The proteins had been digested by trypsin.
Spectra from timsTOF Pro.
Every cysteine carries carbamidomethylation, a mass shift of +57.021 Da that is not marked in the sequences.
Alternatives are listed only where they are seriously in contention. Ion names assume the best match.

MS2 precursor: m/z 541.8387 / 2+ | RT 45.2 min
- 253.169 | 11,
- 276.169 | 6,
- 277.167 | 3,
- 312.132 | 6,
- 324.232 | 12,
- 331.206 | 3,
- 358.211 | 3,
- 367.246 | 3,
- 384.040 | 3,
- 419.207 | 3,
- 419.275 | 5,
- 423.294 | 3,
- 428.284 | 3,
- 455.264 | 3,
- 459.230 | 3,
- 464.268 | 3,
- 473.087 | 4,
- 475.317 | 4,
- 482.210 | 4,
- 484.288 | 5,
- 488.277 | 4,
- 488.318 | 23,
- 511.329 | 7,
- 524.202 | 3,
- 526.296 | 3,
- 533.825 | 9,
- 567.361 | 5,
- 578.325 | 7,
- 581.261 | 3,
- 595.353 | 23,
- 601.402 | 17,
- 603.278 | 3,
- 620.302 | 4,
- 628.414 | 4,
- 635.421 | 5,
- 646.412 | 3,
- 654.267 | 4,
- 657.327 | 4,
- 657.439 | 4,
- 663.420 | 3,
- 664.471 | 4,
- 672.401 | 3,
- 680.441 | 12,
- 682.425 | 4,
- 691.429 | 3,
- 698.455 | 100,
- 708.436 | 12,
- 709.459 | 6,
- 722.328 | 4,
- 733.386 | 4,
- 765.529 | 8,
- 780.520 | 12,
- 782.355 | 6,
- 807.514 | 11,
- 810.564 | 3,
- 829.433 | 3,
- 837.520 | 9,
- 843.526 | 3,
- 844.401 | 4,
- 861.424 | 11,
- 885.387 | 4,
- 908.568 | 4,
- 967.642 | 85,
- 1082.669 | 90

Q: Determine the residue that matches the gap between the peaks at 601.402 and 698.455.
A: The observed gap, 97.053, agrees with the residue mass of proline (P), 97.053.

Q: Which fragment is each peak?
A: 276.169 (y2), 488.318 (y4), 601.402 (y5), 698.455 (y6), 967.642 (y8), 595.353 (b5), 708.436 (b6), 807.514 (b7), 908.568 (b8), 358.211 (y3-NH3), 680.441 (y6-H2O), 837.520 (y7-NH3), 419.275 (y7-NH3 2+), 475.317 (y8-H2O 2+), 464.268 (b4-H2O), 578.325 (b5-NH3), 567.361 (a5), 1082.669 (prec), 367.246 (int. LRP), 423.294 (int. PLLV)

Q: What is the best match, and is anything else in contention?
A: DLRPLLVTR
Confidence: 99%

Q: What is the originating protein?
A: Glutaminyl-peptide cyclotransferase (GSONMT00031749001, A0A060XJ51, Oncorhynchus mykiss), residues 90 to 98 (not unique: other genes encoding it, 3).